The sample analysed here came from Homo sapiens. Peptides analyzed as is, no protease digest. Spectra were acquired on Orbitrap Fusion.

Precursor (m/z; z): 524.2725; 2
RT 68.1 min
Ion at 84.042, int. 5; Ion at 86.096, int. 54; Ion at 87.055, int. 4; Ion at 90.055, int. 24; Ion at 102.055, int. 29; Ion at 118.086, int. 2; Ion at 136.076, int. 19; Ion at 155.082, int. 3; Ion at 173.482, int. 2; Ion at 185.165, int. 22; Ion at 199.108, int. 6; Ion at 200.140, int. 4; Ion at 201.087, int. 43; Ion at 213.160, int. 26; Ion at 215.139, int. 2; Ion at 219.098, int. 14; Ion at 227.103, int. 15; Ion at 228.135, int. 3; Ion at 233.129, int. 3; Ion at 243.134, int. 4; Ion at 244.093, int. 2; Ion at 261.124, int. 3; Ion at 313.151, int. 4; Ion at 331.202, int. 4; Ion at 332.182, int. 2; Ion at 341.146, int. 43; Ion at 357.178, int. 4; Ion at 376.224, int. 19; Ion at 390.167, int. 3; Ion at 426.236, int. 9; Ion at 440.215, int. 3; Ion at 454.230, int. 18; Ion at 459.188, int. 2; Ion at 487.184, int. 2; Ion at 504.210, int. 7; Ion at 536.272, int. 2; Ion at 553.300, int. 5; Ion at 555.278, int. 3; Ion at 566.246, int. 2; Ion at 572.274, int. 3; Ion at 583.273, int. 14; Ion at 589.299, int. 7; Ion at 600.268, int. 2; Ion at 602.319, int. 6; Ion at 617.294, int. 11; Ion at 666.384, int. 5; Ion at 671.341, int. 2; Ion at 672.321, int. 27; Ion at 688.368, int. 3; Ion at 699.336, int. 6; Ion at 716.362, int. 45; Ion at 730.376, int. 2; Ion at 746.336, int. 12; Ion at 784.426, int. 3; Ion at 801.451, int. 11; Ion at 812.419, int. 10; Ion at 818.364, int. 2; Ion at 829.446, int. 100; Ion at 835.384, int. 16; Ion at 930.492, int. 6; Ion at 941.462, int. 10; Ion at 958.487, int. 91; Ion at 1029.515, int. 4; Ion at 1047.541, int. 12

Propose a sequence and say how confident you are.
VLYPENIEA (99%)

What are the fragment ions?
90.055 [y(1) +A], 219.098 [y(2) +E], 332.182 [y(3) +I], 672.321 [y(6) +PEN], 835.384 [y(7) +Y], 213.160 [b(2) +VL], 376.224 [b(3) +Y], 602.319 [b(5) +PE], 716.362 [b(6) +N], 829.446 [b(7) +I], 958.487 [b(8) +E], 201.087 [y(2)-H2O], 818.364 [y(7)-NH3], 699.336 [b(6)-NH3], 812.419 [b(7)-NH3], 941.462 [b(8)-NH3], 185.165 [a(2)], 688.368 [a(6)], 801.451 [a(7)], 930.492 [a(8)], 1047.541 [p], 199.108 [internal-PE-CO], 200.140 [internal-NI-CO], 215.139 [internal-IE-CO], 227.103 [internal-PE], 228.135 [internal-NI], 233.129 [internal-YP-CO], 243.134 [internal-IE], 244.093 [internal-EN], 261.124 [internal-YP], 341.146 [internal-PEN], 357.178 [internal-ENI], 390.167 [internal-YPE], 454.230 [internal-PENI], 504.210 [internal-YPEN], 583.273 [internal-PENIE], 86.096 [Imm-L/I], 87.055 [Imm-N], 102.055 [Imm-E], 136.076 [Imm-Y]

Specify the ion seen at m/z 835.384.
m/z 835.384 is due to y(7), that is, the last 7 residues (YPENIEA), charge 1+.